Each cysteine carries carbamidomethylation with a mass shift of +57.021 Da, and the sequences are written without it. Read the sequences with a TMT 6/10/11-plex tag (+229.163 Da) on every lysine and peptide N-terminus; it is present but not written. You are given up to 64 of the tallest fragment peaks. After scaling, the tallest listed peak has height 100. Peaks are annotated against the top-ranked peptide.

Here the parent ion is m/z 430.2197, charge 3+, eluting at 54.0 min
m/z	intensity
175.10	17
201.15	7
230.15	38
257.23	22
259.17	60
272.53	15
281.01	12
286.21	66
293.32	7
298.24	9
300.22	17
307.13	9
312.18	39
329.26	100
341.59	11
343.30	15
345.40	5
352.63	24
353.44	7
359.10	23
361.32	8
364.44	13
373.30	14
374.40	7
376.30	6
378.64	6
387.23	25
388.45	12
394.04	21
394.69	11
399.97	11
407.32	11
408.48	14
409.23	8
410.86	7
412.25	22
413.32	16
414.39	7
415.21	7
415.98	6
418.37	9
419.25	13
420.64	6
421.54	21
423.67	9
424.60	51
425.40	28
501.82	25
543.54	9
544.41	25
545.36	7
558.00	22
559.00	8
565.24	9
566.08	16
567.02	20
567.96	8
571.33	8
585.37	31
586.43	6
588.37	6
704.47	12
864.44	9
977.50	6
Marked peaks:
ion	m/z
y1	175.10
y2	312.18
y4	585.37
y4++	293.32
y5++	373.30
b1	343.30
b3	544.41
b4	704.47
b4++	352.63
b5	864.44
b6	977.50
b7++	558.00
y3-H2O	407.32
b2-H2O	412.25
p-H2O+++	424.60
b3 iso1	545.36
y4 iso1	586.43
Suggested sequence: ISNCCIHR
Assignment confidence: very strong, 99%
Theoretical neutral mass: 1287.6379 Da; Precursor error: -0.5 ppm; Matched intensity: 29%; Cleavages seen: 6 of 7; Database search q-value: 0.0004; Protein: ERBB receptor feedback inhibitor 1 (ERRFI1, Q9UJM3); Residues: 264-271; Observed mass: 1287.637 Da; Order taken from the database: S2-N3

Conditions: The analysed material came from Homo sapiens. The digestion used trypsin. Acquisition details: instrument Orbitrap Fusion, fragmentation CID. MS2 resolution: low (0.5 m/z tolerance).